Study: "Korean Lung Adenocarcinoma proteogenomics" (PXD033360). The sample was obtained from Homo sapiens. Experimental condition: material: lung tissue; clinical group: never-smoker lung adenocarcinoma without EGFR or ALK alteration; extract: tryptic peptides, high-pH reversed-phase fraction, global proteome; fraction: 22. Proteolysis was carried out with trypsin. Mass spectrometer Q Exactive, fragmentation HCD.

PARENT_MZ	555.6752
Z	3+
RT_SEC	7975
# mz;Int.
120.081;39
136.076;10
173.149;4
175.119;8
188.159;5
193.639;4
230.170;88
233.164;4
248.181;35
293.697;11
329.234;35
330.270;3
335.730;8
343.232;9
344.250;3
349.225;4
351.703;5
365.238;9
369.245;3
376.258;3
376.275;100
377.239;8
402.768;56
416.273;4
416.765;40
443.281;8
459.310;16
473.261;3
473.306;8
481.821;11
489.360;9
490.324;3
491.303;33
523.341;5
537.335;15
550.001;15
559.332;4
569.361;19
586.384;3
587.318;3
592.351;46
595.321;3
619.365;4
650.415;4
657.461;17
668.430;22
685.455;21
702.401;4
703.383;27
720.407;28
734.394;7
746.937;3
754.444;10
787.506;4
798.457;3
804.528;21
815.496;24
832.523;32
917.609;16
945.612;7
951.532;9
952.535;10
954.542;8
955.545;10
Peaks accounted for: y1 376.28 | y2 491.30 | y3 592.35 | y4 720.41 | b1++ 193.64 | b3 586.38 | b3++ 293.70 | b4 685.46 | b4++ 343.23 | b5 832.52 | b5++ 416.77 | b6 945.61 | b6++ 473.31 | b7++ 537.34 | y4-H2O 702.40 | y4-NH3 703.38 | y4-H2O++ 351.70 | b3-NH3 569.36 | b4-NH3 668.43 | b5-NH3 815.50 | a4 657.46 | a5 804.53 | a6 917.61 | precursor-NH3+++ 550.00 | immonium F 120.08 | tag ion 230.17
Candidate: (tmt)-RISVFIQTDK(tmt), 0.99
Modified residues: a TMT 6/10/11-plex tag on the N-terminus and a TMT 6/10/11-plex tag on K10
Elemental formula: C70[13C]8H131N17[15N]2O20
Precursor error: +0.7 ppm
Intensity explained: 66%
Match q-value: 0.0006
From protein: CD109 antigen (CD109, Q6YHK3)
Protein's organism: Homo sapiens
Observed mass: 1664.004 Da
Residues the ladder does not order: I2-S3